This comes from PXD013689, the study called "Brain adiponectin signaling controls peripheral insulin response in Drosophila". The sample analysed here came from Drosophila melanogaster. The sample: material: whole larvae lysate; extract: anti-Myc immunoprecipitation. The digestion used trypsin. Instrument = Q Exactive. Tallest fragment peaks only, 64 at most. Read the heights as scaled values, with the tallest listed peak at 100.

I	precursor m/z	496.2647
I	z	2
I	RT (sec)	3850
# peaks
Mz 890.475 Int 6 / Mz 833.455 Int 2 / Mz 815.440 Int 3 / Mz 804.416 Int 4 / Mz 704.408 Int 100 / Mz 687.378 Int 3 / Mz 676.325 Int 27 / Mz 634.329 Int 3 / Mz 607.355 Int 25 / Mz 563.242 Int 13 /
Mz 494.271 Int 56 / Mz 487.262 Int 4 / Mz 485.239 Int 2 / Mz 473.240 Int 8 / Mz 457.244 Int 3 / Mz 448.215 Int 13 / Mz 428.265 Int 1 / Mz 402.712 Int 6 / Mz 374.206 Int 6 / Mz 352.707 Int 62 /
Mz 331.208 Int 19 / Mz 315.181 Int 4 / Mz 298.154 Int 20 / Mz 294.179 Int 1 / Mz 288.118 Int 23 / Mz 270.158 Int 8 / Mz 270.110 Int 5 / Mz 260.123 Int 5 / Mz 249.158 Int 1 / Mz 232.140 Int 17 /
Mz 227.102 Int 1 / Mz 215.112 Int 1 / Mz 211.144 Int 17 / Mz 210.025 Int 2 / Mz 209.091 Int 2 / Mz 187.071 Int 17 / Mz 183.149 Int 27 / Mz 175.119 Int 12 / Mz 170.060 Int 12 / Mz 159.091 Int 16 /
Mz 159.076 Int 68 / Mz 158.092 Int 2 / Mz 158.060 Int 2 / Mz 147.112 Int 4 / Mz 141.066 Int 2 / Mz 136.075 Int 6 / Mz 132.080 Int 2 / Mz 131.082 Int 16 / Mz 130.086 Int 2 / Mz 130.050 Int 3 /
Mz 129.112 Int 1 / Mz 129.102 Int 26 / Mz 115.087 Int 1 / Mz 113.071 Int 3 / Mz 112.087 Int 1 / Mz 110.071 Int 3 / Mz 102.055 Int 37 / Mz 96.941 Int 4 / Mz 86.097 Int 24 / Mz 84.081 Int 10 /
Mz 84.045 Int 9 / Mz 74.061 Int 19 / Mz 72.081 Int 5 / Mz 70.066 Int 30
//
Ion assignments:
  175.12 y1 +R
  232.14 y2 +G
  331.21 y3 +V
  494.27 y4 +Y
  607.36 y5 +L
  704.41 y6 +P
  352.71 y6++
  833.46 y7 +E
  890.48 y8 +G
  159.08 b2 +TG
  288.12 b3 +E
  158.09 y1-NH3
  215.11 y2-NH3
  687.38 y6-NH3
  815.44 y7-H2O
  141.07 b2-H2O
  270.11 b3-H2O
  74.06 a1
  131.08 a2
  260.12 a3
  487.26 parent-H2O++
  183.15 PL-CO internal
  187.07 GE internal
  209.09 EP-H2O internal
  211.14 PL internal
  227.10 EP internal
  374.21 PLY internal
  70.07 immonium P
  72.08 immonium V
  84.05 immonium E-H2O
  86.10 immonium L/I
  102.06 immonium E
  112.09 immonium R-NH3
  129.11 immonium R
  136.08 immonium Y
Best match: TGEPLYVGR
Confidence: very strong, 99%
Alternative assignments: n/a
Modifications: none
Precursor error: +1.4 ppm
Explained intensity: 76%
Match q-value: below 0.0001
Probable co-eluting peptide: WKIDGSER, charge 2, m/z 495.75; its peaks: b2 315.18, b3 428.27, y4 448.22, y5 563.24, y6 676.33, y7 804.42